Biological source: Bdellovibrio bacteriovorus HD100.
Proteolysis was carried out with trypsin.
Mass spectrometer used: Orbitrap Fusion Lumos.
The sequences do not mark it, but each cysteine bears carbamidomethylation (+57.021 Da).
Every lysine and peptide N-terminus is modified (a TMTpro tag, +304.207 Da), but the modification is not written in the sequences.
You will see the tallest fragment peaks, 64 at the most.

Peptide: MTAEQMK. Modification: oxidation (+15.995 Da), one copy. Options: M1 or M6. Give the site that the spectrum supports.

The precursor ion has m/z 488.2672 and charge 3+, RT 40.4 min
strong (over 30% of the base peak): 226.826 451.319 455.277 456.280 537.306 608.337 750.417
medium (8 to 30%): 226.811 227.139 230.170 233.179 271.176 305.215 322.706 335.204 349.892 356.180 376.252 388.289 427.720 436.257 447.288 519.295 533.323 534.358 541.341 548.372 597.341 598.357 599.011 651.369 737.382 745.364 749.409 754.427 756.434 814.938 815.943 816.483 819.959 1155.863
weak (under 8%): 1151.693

The modification must be on M6, not on M1, to fit b2 at 537.306, y2 at 598.357 and b3 at 608.337. M6 bears the modification, and the peptide is MTAEQM[Oxidation]K.

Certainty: 99%
What each peak is: y1 (451.32) | y2 (598.36) | b1 (436.26) | b2 (537.31) | b3 (608.34) | b4 (737.38) | y2-CH4SO (534.36) | b2-H2O (519.30) | tag ion (305.22)